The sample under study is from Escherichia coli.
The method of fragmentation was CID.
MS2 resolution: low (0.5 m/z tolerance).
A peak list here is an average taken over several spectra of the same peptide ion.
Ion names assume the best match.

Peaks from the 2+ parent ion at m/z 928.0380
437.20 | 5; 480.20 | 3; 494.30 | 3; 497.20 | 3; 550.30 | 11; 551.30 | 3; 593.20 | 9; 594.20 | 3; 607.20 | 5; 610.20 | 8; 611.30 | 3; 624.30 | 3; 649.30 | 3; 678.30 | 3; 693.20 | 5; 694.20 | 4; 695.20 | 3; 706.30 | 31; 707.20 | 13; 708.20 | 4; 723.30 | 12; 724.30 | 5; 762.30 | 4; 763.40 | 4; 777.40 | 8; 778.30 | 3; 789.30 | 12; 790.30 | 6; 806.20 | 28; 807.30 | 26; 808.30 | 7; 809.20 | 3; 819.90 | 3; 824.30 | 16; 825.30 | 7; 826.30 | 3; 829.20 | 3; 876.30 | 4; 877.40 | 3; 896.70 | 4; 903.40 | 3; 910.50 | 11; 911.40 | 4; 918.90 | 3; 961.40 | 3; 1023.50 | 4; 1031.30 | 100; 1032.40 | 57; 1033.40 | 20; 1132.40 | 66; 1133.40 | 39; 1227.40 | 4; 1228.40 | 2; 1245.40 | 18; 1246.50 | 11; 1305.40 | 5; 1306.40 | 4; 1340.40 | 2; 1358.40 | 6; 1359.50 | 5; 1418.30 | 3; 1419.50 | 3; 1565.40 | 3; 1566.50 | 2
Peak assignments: y3 = 437.20, b5-NH3 = 480.20, b5 = 497.20, y4 = 550.30, y4 13C = 551.30, b6-NH3 = 593.20, b6-NH3 13C = 594.20, b6 = 610.20, b6 13C = 611.30, y5 = 649.30, b7-NH3 = 706.30, b7-NH3 13C = 707.20, b7 = 723.30, b7 13C = 724.30, y6 = 762.30, b8-H2O = 806.20, b8 = 824.30, b8 13C = 825.30, b9-H2O = 903.40, prec-H2O(2+) = 918.90, b10-NH3 = 961.40, y9 = 1031.30, y9 13C = 1032.40, y10 = 1132.40, y10 13C = 1133.40, y11-H2O = 1227.40, y11 = 1245.40, y11 13C = 1246.50, b13 = 1305.40, b13 13C = 1306.40
Best match: VVLNALLTPGDLVLFDR
Conf.: 99%
Modified residues: none; Molecular formula: C86H143N21O24; Monoisotopic mass: 1854.0615 Da; Bond coverage: 8 of 16; Protein: Inducible ornithine decarboxylase (speF, P24169); Location: 205-221; Taxon: Escherichia coli; Order not fixed by the main ion series: V1-A5, P9-D11, F15-R17